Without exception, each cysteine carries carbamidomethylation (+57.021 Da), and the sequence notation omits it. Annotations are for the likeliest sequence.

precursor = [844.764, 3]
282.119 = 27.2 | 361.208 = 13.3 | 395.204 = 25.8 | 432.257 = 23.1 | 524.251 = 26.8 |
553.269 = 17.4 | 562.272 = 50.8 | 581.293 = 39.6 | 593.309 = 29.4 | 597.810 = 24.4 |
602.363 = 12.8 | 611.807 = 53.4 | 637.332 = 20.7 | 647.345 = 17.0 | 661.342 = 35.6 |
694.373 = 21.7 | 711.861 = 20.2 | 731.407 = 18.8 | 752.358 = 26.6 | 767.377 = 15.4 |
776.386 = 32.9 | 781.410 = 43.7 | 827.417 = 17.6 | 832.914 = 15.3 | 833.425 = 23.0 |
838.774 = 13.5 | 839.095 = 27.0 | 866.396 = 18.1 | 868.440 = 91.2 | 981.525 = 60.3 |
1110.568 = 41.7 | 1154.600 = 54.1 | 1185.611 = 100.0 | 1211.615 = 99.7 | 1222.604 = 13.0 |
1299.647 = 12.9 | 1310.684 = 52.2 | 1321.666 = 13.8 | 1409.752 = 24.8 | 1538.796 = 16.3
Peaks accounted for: 1211.615 -> y11+, 868.440 -> y8+, 981.525 -> y9+, 1154.600 -> y21++, 611.807 -> b11++, 1310.684 -> y12+, 562.272 -> b10++, 781.410 -> y7+, 1110.568 -> y10+, 581.293 -> y5+, 661.342 -> b12++, 776.386 -> b14++, 282.119 -> b3+, 839.095 -> parent-NH3+++, 524.251 -> b5+, 752.358 -> b7+, 395.204 -> b4+, 1409.752 -> y13+, 694.373 -> y6+, 637.332 -> b6+, 711.861 -> b13++, 866.396 -> b8+, 553.269 -> b10-H2O++, 1538.796 -> y14+, 767.377 -> b14-H2O++, 1321.666 -> b12+, 361.208 -> y3+, 1222.604 -> b11+
Sequences that fit:
1. SHGIELDNKEVVTELSSLGYDVK	firm, 99%
Modified residues: none
Calculated mass: 2531.2755 Da
Explained intensity: 76%
Source protein: Translation initiation factor IF-2 (infB, Q1DAM6)
Location: 15-37

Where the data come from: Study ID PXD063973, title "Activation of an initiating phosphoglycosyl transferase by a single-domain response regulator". Species sampled: Myxococcus xanthus DK 1622. Protease for the digest: trypsin. MS instrument: Orbitrap Exploris 480 | fragmentation: HCD.